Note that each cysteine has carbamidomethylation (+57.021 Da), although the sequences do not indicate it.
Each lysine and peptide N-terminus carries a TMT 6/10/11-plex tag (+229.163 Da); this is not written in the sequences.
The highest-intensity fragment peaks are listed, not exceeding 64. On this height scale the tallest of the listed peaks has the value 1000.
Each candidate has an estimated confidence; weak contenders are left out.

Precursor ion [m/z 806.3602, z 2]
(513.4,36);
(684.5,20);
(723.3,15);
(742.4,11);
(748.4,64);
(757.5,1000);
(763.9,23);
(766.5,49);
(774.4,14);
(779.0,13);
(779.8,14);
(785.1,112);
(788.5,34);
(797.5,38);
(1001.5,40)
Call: TLS[Phospho]GMESYCVR - tentative; T[Phospho]LSGMESYCVR - speculative
Precursor neutral mass: 1610.706 Da
Annotated peaks, taking the likeliest candidate: 757.5 = prec-H3PO4++, 1001.5 = y8+, 797.5 = prec-H2O++, 513.4 = b3-H3PO4+

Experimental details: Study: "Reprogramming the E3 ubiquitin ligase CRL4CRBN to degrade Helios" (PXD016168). Taxonomy: Homo sapiens. The sample: run type: fraction series; strain: Jurkat; material: cells; health: T-cell acute lymphoblastic leukemia cell line; time: 4 hours; tmt channels: vehicle (DMSO) x3, ALV1 1 µM, ALV2 1 µM; fraction: 15. The peptides result from digestion with trypsin. Instrument and fragmentation method: Orbitrap Fusion Lumos, CID. Fragment masses are of low resolution, good to about 0.5 m/z.